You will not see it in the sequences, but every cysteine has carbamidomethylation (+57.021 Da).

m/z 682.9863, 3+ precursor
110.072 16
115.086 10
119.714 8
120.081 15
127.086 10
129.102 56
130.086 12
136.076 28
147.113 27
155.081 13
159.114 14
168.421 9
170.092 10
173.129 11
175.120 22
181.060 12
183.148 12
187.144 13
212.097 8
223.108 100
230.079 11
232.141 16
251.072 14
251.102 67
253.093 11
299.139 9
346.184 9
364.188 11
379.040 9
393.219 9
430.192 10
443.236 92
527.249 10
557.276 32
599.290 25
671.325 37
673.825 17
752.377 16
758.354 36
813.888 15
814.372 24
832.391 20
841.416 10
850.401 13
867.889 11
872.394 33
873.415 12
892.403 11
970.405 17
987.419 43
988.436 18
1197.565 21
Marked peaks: 175.120 (y1 +R), 232.141 (y2 +G), 346.184 (y3 +N), 443.236 (y4 +P), 557.276 (y5 +N), 671.325 (y6 +N), 758.354 (y7 +S), 872.394 (y8 +N), 987.419 (y9 +D), 1197.565 (y11 +PL), 599.290 (y11++), 813.888 (y16++), 251.102 (b2 +SY), 364.188 (b3 +L), 850.401 (b9), 970.405 (y9-NH3), 832.391 (b9-H2O), 223.108 (a2), 127.086 (internal-GP-CO), 155.081 (internal-GP), 230.079 (internal-DN), 430.192 (internal-LDNS), 527.249 (internal-PLDNS), 136.076 (imm. Y)
Putative peptide: SYLGPGSTSPLDNSNNPNGR - 99%
Elemental formula: C84H131N27O33
Calculated mass: 2045.9403 Da
Precursor mass error: -1.6 ppm
Species: Mus musculus
Order not fixed by the main ion series: S1-Y2, P5-S9, P10-L11

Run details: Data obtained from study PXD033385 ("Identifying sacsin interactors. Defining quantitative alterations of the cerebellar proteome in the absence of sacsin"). Species in the dataset: Homo sapiens and Mus musculus. Conditions of this sample: strain: C57BL/6; material: cerebellum; genotype: Sacs knockout; extract: whole tissue lysate (8 M urea); method: Orbitrap Exploris 480. Proteins were digested with trypsin. Fragmentation by HCD.